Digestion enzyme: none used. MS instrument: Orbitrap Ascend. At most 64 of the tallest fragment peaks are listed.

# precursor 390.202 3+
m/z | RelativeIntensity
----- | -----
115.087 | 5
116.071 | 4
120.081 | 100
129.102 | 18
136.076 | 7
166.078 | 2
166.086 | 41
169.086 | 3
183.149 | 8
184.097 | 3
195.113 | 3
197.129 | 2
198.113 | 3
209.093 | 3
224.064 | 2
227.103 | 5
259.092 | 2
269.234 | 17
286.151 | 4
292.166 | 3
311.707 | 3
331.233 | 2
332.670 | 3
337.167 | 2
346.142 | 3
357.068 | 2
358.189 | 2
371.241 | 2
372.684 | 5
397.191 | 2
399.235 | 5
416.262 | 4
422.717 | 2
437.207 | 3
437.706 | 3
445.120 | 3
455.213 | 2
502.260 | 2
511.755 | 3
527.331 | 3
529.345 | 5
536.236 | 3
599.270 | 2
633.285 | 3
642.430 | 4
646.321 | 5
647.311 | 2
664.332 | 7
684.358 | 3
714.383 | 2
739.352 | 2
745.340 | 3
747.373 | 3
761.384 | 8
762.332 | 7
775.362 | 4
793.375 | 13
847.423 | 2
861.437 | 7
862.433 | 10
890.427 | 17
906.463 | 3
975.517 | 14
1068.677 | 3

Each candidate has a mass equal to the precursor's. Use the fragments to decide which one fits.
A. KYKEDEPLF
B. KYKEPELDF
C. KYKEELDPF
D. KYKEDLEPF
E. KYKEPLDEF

Result: A, KYKEDEPLF.

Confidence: 99%
Matched peaks: 166.086 -> y1, 292.166 -> b2, 664.332 -> b5, 332.670 -> b5 2+, 793.375 -> b6, 397.191 -> b6 2+, 890.427 -> b7, 502.260 -> b8 2+, 646.321 -> b5-H2O, 647.311 -> b5-NH3, 775.362 -> b6-H2O, 437.207 -> b7-NH3 2+, 862.433 -> a7, 209.093 -> int. EP-H2O, 227.103 -> int. EP, 455.213 -> int. DEPL, 536.236 -> int. YKED, 120.081 -> imm F, 136.076 -> imm Y